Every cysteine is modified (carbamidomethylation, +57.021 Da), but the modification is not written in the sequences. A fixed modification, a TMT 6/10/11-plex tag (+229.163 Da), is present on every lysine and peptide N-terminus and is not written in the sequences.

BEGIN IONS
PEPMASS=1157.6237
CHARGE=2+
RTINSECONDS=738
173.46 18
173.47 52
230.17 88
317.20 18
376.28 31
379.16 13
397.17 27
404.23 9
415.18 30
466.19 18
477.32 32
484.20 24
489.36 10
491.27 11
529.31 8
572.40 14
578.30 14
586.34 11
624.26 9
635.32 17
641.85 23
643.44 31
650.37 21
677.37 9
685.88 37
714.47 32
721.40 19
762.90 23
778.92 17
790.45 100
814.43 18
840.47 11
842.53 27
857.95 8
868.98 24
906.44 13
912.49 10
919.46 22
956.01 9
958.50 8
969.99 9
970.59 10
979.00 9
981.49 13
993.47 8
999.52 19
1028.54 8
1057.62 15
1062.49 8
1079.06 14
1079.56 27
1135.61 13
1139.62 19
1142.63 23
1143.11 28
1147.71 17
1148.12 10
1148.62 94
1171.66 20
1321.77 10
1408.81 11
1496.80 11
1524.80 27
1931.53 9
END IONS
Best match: SSSSGPSSSSSKPSETK
ID confidence: 99%
Modifications: only the fixed ones
Formula: C87[13C]12H167N22[15N]3O37
Theoretical neutral mass: 2313.2268 Da
Error: +2.6 ppm
Bond coverage: 11 of 16
Source protein: Hsp90 chaperone protein kinase-targeting subunit (CTHT_0026190, G0S6B8)
Fragment matches: cleaved tag (230.17), b1 (317.20), y1 (376.28), b2 (404.23), internal-PSET (415.18), y2 (477.32), b3 (491.27), b4 (578.30), b5 (635.32), b12^2 (762.90), y5 (790.45), y12^2 (840.47), y13^2 (868.98), b8 (906.44), y14^2 (912.49), b15^2 (919.46), y15^2 (956.01), b16^2 (969.99), b9 (993.47), y16^2 (999.52), b10-H2O (1062.49), y6 (1147.71), precursor-H2O^2 (1148.62), y8 (1321.77), y9 (1408.81), a12 (1496.80), b12 (1524.80)

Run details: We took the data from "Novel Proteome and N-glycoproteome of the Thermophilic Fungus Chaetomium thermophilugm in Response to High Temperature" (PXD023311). Sample organism: Thermochaetoides thermophila. Sample conditions: strain: CGMCC 3.17990; material: mycelium; medium: CCM medium; time: 3 days growth; temperature: 30, 50 and 55 °C mixed in one TMT set; fraction: 4. The proteins were cleaved with trypsin. Fragmentation: HCD; instrument: Q Exactive Plus.